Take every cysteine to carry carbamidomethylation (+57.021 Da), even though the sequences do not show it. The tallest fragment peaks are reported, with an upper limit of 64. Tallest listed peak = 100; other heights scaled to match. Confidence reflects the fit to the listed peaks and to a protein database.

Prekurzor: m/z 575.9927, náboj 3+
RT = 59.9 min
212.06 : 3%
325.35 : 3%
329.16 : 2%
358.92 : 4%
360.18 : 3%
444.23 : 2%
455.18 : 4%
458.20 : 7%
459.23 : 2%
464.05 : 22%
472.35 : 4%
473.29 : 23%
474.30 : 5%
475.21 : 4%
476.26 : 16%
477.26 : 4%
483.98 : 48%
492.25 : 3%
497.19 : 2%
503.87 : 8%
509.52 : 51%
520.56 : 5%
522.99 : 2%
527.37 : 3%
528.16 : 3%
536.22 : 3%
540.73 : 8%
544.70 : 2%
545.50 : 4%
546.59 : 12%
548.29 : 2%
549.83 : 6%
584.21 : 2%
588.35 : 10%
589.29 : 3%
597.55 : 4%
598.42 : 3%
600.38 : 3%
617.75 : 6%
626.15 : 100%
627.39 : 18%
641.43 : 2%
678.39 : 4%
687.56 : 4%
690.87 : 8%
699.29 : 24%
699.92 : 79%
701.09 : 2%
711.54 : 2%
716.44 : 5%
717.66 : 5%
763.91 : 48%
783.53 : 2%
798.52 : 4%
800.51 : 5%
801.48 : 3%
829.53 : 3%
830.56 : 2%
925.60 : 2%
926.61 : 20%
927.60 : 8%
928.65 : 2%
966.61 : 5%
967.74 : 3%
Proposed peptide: AEKFPNIPLKDLGQR [99%]
PTMs: none; Formula: C78H128N22O22; Calculated mass: 1724.9574 Da; Precursor error: -0.6 ppm; Bond coverage: 10 of 14; Source protein: VWFD domain-containing protein (MUC5ACL, A0A8V0ZTK4); Protein positions: 1377-1391; Protein's organism: Gallus gallus; Measured neutral mass: 1724.956 Da; Order taken from the database: A1-E2, P5-N6, G13-R15
Interpreted peaks:
212.06 : 3% [unknown]
325.35 : 3% [unknown]
329.16 : 2% [b3]
358.92 : 4% [unknown]
360.18 : 3% [y3]
444.23 : 2% [unknown]
455.18 : 4% [unknown]
458.20 : 7% [unknown]
459.23 : 2% [unknown]
464.05 : 22% [y8 2+]
472.35 : 4% [unknown]
473.29 : 23% [y4]
474.30 : 5% [y4 isotope]
475.21 : 4% [unknown]
476.26 : 16% [b4]
477.26 : 4% [b4 isotope]
483.98 : 48% [unknown]
492.25 : 3% [unknown]
497.19 : 2% [unknown]
503.87 : 8% [unknown]
509.52 : 51% [y13 3+]
520.56 : 5% [y9 2+]
522.99 : 2% [unknown]
527.37 : 3% [unknown]
528.16 : 3% [unknown]
536.22 : 3% [unknown]
540.73 : 8% [unknown]
544.70 : 2% [unknown]
545.50 : 4% [unknown]
546.59 : 12% [unknown]
548.29 : 2% [unknown]
549.83 : 6% [unknown]
584.21 : 2% [unknown]
588.35 : 10% [y5]
589.29 : 3% [y5 isotope]
597.55 : 4% [unknown]
598.42 : 3% [unknown]
600.38 : 3% [unknown]
617.75 : 6% [unknown]
626.15 : 100% [y11 2+]
627.39 : 18% [unknown]
641.43 : 2% [unknown]
678.39 : 4% [unknown]
687.56 : 4% [unknown]
690.87 : 8% [y12-NH3 2+ or y12-H2O 2+]
699.29 : 24% [y12 2+]
699.92 : 79% [unknown]
701.09 : 2% [unknown]
711.54 : 2% [unknown]
716.44 : 5% [y6]
717.66 : 5% [unknown]
763.91 : 48% [y13 2+]
783.53 : 2% [unknown]
798.52 : 4% [unknown]
800.51 : 5% [b7]
801.48 : 3% [b7 isotope]
829.53 : 3% [y7]
830.56 : 2% [unknown]
925.60 : 2% [unknown]
926.61 : 20% [y8]
927.60 : 8% [y8 isotope]
928.65 : 2% [unknown]
966.61 : 5% [unknown]
967.74 : 3% [unknown]

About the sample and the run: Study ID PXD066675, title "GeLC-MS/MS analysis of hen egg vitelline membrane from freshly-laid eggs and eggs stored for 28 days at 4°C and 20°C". The origin of the sample is Gallus gallus. Conditions of this sample: strain: Lohmann Tradition laying hens; material: egg vitelline membrane; time: 28 days storage; treatment: storage at 4 °C. Proteins were proteolysed with trypsin. What were the spectra measured on? LTQ Orbitrap Velos. Fragment m/z values are accurate only to about 0.5.